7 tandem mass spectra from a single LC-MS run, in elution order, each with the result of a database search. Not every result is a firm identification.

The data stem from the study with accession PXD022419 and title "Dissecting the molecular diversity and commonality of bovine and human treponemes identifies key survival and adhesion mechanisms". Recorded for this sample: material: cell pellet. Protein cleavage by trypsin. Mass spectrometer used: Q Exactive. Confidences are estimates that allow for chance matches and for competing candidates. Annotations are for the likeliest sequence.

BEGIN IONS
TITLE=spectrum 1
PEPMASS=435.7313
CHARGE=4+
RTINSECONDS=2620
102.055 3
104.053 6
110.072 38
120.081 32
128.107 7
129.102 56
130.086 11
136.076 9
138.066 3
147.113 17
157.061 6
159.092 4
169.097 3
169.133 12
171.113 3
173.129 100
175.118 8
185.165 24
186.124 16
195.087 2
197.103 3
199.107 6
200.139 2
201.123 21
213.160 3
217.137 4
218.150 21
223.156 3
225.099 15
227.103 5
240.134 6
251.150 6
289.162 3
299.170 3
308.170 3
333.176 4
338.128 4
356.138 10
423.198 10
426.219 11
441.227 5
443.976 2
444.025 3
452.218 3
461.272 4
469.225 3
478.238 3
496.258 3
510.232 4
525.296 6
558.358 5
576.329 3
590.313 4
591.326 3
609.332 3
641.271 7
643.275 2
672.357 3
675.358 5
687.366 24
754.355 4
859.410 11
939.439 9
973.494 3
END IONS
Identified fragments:
ion	m/z
y(1)	147.11
y(2)	218.15
y(3)	333.18
y(4)	461.27
y(5)	590.31
y(6)	687.37
y(8)	859.41
b(2)	201.12
y(1)-H2O	129.10
y(1)-NH3	130.09
y(2)-H2O	200.14
y(9)-NH3++	478.24
a(2)	173.13
int(LG)	171.11
int(LV-CO)	185.17
int(SH-CO)	197.10
int(PE-CO)	199.11
int(LV)	213.16
int(HL-CO)	223.16
int(SH)	225.10
int(PE)	227.10
int(HL)	251.15
int(HLG)	308.17
int(MSH-H2O)	338.13
int(MSH)	356.14
int(HLGD)	423.20
int(LMSH)	469.23
immonium E	102.06
immonium M	104.05
immonium H	110.07
Possible identities:
* SLVLMSHLGDPEKDAK: 99%
PTMs: none
Formula: C75H126N20O25S
Mass error: +2.1 ppm
Intensity explained: 68%
Stretches of unproven order: S1-L2, V3-L8, G9-D10

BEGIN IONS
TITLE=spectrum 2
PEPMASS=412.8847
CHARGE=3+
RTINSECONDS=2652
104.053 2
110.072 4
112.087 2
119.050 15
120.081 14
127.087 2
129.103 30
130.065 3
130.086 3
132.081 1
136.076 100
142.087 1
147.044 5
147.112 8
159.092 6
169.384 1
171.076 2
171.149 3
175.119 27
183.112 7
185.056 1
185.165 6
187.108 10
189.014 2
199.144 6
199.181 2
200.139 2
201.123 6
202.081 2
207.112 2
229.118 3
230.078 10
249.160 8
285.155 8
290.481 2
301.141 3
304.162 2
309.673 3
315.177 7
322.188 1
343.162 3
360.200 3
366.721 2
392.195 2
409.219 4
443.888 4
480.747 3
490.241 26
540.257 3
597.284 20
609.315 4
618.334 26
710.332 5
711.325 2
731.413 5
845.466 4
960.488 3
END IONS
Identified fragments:
ion	m/z
y(1)	175.12
y(2)	304.16
y(3)	490.24
y(4)	618.33
y(4)++	309.67
y(5)	731.41
y(6)	845.47
y(7)	960.49
y(7)++	480.75
a(2)	249.16
int(LD-CO)	201.12
int(DN-CO)	202.08
int(LD)	229.12
int(DN)	230.08
int(LDN)	343.16
immonium R-NH3	112.09
immonium Y	136.08
immonium W	159.09
Possible identities:
* YLDNLKWER: 99%
PTMs: none
Formula: C57H85N15O16
Mass error: +1.9 ppm
Intensity explained: 54%
Stretches of unproven order: Y1-L2

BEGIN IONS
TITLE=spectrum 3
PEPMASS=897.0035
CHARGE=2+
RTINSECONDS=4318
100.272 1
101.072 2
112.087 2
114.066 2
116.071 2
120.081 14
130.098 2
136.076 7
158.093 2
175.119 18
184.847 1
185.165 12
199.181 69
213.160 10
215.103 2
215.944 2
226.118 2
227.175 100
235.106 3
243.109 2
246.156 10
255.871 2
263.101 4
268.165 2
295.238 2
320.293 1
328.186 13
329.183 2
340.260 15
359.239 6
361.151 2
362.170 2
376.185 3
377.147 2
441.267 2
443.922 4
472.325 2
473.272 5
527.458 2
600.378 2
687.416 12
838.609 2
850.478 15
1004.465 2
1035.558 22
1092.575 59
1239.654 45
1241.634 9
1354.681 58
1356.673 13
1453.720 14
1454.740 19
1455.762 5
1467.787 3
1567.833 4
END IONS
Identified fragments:
ion	m/z
y(1)	175.12
y(2)	246.16
y(3)	359.24
y(4)	472.33
y(5)	600.38
y(6)	687.42
y(7)	850.48
y(9)	1035.56
y(10)	1092.58
y(11)	1239.65
y(12)	1354.68
b(2)	227.18
b(3)	340.26
y(1)-NH3	158.09
a(2)	199.18
int(IV-CO)	185.17
int(IV)	213.16
int(VD)	215.10
int(DF-CO)	235.11
int(GGQ)	243.11
int(DF)	263.10
int(IVD)	328.19
int(SQL)	329.18
int(VDF)	362.17
int(DFGG)	377.15
immonium Q	101.07
immonium R-NH3	112.09
immonium F	120.08
immonium Y	136.08
Possible identities:
* ILIVDFGGQYSQLIAR: 99%
PTMs: none
Formula: C83H133N21O23
Mass error: +2.3 ppm
Intensity explained: 83%
Stretches of unproven order: G8-Q9

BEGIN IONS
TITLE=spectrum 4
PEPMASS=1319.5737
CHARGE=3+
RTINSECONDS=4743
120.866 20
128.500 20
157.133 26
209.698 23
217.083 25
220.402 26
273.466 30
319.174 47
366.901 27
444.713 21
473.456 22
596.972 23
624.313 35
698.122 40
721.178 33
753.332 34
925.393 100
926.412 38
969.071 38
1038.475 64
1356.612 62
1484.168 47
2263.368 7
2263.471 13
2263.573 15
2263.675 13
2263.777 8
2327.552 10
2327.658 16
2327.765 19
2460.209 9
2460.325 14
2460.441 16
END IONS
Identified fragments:
ion	m/z
y(3)	319.17
y(6)	624.31
b(2)	217.08
Possible identities:
* SEDC[Carbamidomethyl]YIDLLTDSGTNAMSDQQWAGIM[Oxidation]IGDEAYAGSR: 35%
* SEDC[Carbamidomethyl]YIDLLTDSGTNAM[Oxidation]SDQQWAGIMIGDEAYAGSR: 20%

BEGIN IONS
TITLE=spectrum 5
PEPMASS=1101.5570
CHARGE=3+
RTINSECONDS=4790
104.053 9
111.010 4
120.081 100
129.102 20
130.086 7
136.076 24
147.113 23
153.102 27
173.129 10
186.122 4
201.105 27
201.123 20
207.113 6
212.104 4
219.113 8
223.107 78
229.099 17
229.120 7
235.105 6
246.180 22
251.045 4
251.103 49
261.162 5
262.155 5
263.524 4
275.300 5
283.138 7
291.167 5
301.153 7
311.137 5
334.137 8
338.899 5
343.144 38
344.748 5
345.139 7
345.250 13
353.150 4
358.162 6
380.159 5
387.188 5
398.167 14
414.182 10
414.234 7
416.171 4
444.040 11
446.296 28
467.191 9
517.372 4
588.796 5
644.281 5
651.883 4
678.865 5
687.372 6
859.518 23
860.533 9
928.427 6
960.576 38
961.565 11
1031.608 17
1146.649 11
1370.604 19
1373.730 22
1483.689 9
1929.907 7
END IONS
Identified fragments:
ion	m/z
y(1)	147.11
y(2)	246.18
y(3)	345.25
y(3)++	173.13
y(4)	446.30
y(9)	859.52
y(10)	960.58
y(11)	1031.61
y(14)	1373.73
y(14)++	687.37
b(2)	251.10
b(3)	398.17
b(12)	1370.60
b(13)	1483.69
b(17)	1929.91
y(1)-H2O	129.10
y(1)-NH3	130.09
y(14)-NH3++	678.87
b(3)-H2O	380.16
b(4)-H2O	467.19
a(2)	223.11
int(GK)	186.12
int(PM-CO)	201.11
int(SL)	201.12
int(FS-CO)	207.11
int(FA)	219.11
int(PM)	229.10
int(DL)	229.12
int(FS)	235.11
int(YF)	311.14
int(FAD)	334.14
int(PMN)	343.14
int(LED)	358.16
int(PMNA)	414.18
int(LDGK)	414.23
immonium M	104.05
immonium F	120.08
immonium Y	136.08
Possible identities:
* SYFSLEDLDGKDLIFADPMNATGGSLVTVVK: 90%
PTMs: none
Formula: C148H232N34O49S
Mass error: +1.9 ppm
Intensity explained: 81%
Stretches of unproven order: S1-Y2, S4-D12, I14-D17, P18-N20, G23-V27

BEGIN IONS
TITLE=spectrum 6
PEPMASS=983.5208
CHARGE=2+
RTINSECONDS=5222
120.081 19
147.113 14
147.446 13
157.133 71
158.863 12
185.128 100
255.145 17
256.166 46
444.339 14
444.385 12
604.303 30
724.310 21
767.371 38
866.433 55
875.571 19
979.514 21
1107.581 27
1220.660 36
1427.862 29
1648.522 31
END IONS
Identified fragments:
ion	m/z
y(6)	604.30
y(7)	767.37
y(8)	866.43
y(9)	979.51
y(10)	1107.58
y(11)	1220.66
b(2)	185.13
b(3)	256.17
y(2)-NH3	255.15
a(2)	157.13
immonium F	120.08
Possible identities:
* ALAIDDFLQIVYASSSPR: 90%
PTMs: none
Formula: C89H140N22O28
Mass error: +3.2 ppm
Intensity explained: 74%
Stretches of unproven order: A1-L2, I4-F7, A13-R18

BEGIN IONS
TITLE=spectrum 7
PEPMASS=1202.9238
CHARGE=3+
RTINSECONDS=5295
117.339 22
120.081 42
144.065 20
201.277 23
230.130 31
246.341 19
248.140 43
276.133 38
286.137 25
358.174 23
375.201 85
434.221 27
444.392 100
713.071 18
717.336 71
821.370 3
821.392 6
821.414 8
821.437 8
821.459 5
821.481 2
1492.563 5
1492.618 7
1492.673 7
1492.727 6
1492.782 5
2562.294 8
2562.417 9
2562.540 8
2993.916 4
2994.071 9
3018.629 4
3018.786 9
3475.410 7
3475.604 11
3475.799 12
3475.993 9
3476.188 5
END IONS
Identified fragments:
ion	m/z
y(4)	434.22
y(7)	717.34
b(2)	276.13
b(3)	375.20
b(3)-NH3	358.17
b(13)-NH3	1492.73
a(2)	248.14
int(LGD)	286.14
immonium F	120.08
Possible identities:
* QFVLGDFSTNTWLVPFAEHEMLVIDPADSAEK: 60%